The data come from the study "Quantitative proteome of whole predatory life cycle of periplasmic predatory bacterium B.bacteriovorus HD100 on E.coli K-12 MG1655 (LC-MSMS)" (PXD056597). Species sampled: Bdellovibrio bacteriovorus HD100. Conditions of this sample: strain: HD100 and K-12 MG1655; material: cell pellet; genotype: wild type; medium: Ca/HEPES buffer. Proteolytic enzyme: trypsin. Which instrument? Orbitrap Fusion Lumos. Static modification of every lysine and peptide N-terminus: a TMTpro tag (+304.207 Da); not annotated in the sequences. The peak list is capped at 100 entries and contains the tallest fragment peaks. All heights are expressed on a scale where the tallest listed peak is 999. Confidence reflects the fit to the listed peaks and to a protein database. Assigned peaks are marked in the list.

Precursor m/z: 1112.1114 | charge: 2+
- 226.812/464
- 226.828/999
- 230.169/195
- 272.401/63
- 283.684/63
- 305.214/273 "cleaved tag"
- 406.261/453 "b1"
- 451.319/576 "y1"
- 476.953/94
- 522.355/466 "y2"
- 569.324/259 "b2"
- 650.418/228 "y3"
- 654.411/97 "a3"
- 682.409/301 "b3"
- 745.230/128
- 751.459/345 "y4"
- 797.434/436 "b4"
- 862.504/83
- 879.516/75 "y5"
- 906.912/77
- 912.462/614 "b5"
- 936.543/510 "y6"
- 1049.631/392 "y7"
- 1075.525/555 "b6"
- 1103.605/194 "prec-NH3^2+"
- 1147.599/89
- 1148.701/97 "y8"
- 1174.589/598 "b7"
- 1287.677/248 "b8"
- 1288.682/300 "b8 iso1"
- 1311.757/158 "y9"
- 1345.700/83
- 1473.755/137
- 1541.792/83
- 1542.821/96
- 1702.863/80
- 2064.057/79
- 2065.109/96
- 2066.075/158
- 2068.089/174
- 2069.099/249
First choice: TYLDDYVIGQTQAK
Est. probability: 99%
Modifications: only the fixed ones | Elemental formula: C88[13C]14H161N19[15N]4O31 | Calculated mass: 2222.2080 Da | Mass error: +0.1 ppm | Matched intensity: 67% | Bond coverage: 13 of 13 | Protein: ATP-dependent Clp protease ATP-binding subunit ClpX (clpX, Q6MH12) | Position in protein: 69-82 | Residues the ladder does not order: none